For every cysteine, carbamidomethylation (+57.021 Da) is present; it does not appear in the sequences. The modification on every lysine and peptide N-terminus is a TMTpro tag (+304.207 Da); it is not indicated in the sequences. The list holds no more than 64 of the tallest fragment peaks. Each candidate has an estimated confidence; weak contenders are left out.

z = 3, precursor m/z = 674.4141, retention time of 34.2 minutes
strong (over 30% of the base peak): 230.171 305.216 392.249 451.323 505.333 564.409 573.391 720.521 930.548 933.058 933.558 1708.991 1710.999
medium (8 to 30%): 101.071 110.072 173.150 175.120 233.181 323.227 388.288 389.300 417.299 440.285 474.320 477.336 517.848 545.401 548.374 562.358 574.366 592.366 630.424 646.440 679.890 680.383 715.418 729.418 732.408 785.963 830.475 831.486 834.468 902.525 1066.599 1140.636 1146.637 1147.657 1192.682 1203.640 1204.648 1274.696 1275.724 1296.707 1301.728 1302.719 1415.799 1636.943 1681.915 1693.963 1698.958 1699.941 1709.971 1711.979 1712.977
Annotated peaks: y1 (451.323); whole tag (305.216); y2 (564.409); b2 (505.333); b9^2 (679.890); b3 (592.366); b10^2 (729.418); y3-NH3 (646.440); b11^2 (785.963); a2 (477.336)
Suggested sequence: ISSYGRFSRVLK
Certainty: 90%
Modifications: only the fixed ones; Chemical formula: C80[13C]14H155N21[15N]4O23; Monoisotopic mass: 2020.2079 Da; Bond coverage: 5 of 11

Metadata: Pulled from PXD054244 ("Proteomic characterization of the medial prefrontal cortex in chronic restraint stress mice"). The sample material stems from Mus musculus. Conditions of this sample: material: medial prefrontal cortex. Digestion was done with trypsin. The spectra were recorded on Orbitrap Fusion Lumos.